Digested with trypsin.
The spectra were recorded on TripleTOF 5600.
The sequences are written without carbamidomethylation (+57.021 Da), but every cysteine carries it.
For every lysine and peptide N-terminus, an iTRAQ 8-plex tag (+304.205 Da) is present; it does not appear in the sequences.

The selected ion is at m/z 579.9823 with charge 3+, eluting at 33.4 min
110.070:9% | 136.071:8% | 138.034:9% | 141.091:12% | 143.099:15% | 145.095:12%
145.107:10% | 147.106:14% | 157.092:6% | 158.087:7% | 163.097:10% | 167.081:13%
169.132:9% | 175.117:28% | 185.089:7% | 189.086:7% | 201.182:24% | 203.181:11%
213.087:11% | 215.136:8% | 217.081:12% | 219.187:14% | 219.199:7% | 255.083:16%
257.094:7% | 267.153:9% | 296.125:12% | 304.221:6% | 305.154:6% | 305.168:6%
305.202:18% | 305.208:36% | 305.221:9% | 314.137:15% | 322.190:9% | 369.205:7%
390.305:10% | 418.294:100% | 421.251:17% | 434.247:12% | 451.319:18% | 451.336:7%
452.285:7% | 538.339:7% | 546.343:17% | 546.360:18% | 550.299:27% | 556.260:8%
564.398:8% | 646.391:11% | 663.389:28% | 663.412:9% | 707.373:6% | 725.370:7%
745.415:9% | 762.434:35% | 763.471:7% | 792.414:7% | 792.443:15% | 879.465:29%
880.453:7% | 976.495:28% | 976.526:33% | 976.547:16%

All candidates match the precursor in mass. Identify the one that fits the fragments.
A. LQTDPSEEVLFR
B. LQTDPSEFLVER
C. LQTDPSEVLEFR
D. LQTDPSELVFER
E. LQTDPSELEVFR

The answer is E. Matched b and y fragment ions: 9 for A, 8 for B, 9 for C, 9 for D and 11 for E.

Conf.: 0.99
Ions assigned:
175.117 → y1
296.125 → int. TDP-H2O
314.137 → int. TDP
322.190 → y2
390.305 → a1
418.294 → b1
421.251 → y3
546.360 → b2
550.299 → y4
556.260 → int. PSELE
663.389 → y5
745.415 → b4-NH3
762.434 → b4
792.414 → y6
879.465 → y7
976.495 → y8